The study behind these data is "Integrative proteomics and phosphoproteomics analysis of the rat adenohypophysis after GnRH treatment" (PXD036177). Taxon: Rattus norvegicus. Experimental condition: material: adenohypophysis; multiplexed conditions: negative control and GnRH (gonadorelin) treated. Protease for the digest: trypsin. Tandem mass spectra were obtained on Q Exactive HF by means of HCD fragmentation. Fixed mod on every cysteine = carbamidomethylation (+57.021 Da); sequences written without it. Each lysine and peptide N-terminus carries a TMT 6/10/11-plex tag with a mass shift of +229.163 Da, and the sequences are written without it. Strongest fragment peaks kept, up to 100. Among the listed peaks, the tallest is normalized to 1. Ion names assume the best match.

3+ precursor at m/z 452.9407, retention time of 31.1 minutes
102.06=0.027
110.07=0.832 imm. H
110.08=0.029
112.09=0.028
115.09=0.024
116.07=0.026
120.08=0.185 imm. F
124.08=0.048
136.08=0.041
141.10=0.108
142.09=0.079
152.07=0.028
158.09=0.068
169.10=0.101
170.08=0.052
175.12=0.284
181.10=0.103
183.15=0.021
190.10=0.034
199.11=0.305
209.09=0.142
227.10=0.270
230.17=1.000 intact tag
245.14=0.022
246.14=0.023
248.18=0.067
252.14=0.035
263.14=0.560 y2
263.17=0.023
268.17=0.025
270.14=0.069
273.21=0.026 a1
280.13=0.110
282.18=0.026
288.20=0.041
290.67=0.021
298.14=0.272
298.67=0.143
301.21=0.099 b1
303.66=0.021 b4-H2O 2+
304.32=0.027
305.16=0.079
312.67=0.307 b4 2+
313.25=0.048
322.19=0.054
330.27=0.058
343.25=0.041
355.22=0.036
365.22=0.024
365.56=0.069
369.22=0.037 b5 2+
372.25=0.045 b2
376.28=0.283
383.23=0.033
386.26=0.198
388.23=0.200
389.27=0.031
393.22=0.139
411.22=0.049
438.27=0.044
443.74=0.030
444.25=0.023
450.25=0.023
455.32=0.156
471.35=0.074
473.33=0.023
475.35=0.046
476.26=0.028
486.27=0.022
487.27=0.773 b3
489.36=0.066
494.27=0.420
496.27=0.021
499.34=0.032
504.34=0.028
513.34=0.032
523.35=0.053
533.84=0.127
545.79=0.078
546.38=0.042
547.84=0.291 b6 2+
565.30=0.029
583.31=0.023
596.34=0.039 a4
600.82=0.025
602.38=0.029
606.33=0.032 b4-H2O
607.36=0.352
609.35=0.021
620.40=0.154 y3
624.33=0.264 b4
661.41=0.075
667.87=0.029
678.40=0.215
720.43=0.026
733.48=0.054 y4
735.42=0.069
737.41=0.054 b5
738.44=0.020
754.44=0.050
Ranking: {"AADHLKPF": 0.98}
Mods: only the fixed ones | Formula: C58[13C]8H103N13[15N]2O15 | Calculated mass: 1355.7967 Da | Error: +2.6 ppm | Share of listed intensity explained: 43% | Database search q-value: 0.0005 | Source protein: U4/U6 small nuclear ribonucleoprotein Prp3 (Prpf3, A0A8I6GK69) | Organism: Rattus norvegicus | Measured neutral mass: 1355.800 Da | Stretches of unproven order: P7-F8